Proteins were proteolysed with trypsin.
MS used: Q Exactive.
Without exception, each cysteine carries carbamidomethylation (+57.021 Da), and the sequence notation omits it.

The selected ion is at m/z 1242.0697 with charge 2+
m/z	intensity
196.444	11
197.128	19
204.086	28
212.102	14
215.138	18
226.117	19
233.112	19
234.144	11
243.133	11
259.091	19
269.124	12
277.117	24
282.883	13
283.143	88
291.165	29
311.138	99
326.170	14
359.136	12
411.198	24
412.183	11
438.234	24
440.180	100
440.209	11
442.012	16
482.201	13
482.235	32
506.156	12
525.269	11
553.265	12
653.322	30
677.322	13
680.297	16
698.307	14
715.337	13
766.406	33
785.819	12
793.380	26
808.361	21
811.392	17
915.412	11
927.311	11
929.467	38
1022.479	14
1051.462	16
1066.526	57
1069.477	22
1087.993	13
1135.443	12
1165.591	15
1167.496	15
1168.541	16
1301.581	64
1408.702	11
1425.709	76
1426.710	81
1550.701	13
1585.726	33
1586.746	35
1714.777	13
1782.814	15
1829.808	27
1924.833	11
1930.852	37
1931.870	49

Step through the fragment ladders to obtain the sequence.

Neutral precursor mass: 2482.125 Da, from m/z 1242.0697 at charge 2+.

With water plus a proton (19.018) as the starting point, the y ladder from the C-terminus reads:
y2 234.144: +215.126 = possibly K + S
y3 291.165: +57.021 = G
y4 438.234: +147.069 = F
y6 653.322: +215.088 = possibly N + T, or Q + S
y7 766.406: +113.084 = L/I
y8 929.467: +163.061 = Y
y9 1066.526: +137.059 = H
y10 1165.591: +99.065 = V
y12 1425.709: +260.118 = possibly L/I + M(+15.99), or P + Y
y13 1585.726: +160.017 = C(+57.02)
y14 1714.777: +129.051 = E
y15 1829.808: +115.031 = D
y16 1930.852: +101.044 = T
Last y ion to MH+: 552.28 = an open gap

b ladder as read from the N-terminus, with a proton (1.007) as the base:
b2 311.138: +310.131 = possibly F + Y
b3 440.180: +129.042 = E
b4 553.265: +113.085 = L/I

So far the sequence reads {310.131}ELTDEC{260.118}VHYL{215.088}FG{215.126}, with masses in place of the unread parts. L is written for L/I.

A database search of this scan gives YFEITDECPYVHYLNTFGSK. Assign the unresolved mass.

310.131 Da is YF, whose residues add up to 310.132.
260.118 Da is PY, whose residues add up to 260.116.
215.088 Da is NT, whose residues add up to 215.091.
215.126 Da is SK, whose residues add up to 215.127.
Whole peptide: calculated 2482.115 Da, measured 2482.125.

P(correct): 99%
Peak labels: 197.128 = IT-H2O internal; 215.138 = IT internal; 234.144 = y2+; 243.133 = EI internal; 277.117 = FE internal; 283.143 = a2+; 291.165 = y3+; 311.138 = b2+; 412.183 = a3+; 438.234 = y4+; 440.180 = b3+; 506.156 = TDEC internal; 525.269 = a4+; 553.265 = b4+; 653.322 = y6+; 766.406 = y7+; 793.380 = y13++; 915.412 = y15++; 929.467 = y8+; 1022.479 = y17++; 1066.526 = y9+; 1165.591 = y10+; 1425.709 = y12+; 1426.710 = y12+ M+1; 1585.726 = y13+; 1714.777 = y14+; 1829.808 = y15+; 1930.852 = y16+; 1931.870 = y16+ M+1